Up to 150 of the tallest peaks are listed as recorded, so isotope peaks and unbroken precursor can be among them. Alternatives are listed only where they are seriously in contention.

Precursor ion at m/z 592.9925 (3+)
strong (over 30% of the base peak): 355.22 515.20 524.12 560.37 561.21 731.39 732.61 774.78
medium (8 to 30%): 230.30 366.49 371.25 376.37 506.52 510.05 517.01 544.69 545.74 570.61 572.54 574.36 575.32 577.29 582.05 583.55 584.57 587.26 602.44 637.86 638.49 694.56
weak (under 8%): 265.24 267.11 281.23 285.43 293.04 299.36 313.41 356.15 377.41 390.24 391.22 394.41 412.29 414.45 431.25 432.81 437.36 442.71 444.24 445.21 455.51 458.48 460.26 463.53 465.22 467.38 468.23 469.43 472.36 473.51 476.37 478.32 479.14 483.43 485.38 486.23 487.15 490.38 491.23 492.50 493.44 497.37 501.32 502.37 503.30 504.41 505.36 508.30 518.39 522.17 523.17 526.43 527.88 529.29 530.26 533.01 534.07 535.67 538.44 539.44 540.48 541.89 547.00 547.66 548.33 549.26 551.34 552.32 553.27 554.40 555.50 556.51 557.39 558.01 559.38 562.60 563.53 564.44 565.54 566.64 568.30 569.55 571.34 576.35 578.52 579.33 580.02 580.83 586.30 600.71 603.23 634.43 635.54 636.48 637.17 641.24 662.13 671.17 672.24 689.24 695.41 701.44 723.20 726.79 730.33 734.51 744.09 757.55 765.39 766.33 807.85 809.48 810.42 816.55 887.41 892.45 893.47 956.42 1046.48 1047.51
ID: TQC(cam)IADK(tmt)PEEK(tmt), probability 99%
Mods: carbamidomethylation on C3, a TMT 6/10/11-plex tag on K7 and a TMT 6/10/11-plex tag on K11
Formula: C70[13C]8H131N17[15N]2O25S
Explained intensity: 35%
Backbone bonds with an ion: 8 of 10
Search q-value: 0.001
Neutral mass: 1775.956 Da
Residues the ladder does not order: T1-Q2, D6-K7
Assignments:
- 230.30: b2
- 366.49: y4²⁺
- 376.37: y1
- 377.41: y1 iso1
- 390.24: b3
- 503.30: b4
- 505.36: y2
- 517.01: y9³⁺
- 524.12: b7²⁺
- 572.54: b8²⁺
- 574.36: b5
- 587.26: p-H2O³⁺
- 602.44: y6²⁺
- 634.43: y3
- 637.86: y7²⁺
- 694.56: y8²⁺
- 731.39: y4
- 774.78: y9²⁺

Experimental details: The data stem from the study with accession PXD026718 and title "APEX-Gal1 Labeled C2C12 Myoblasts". Derived from Mus musculus. The sample: strain: C2C12; material: myoblast cells; treatment: APEX-galectin-1 proximity labeling; extract: streptavidin enrichment of biotinylated proteins. The proteins had been digested by trypsin. Instrument: Orbitrap Fusion, CID. Low-resolution MS/MS; allow 0.5 m/z on fragment masses.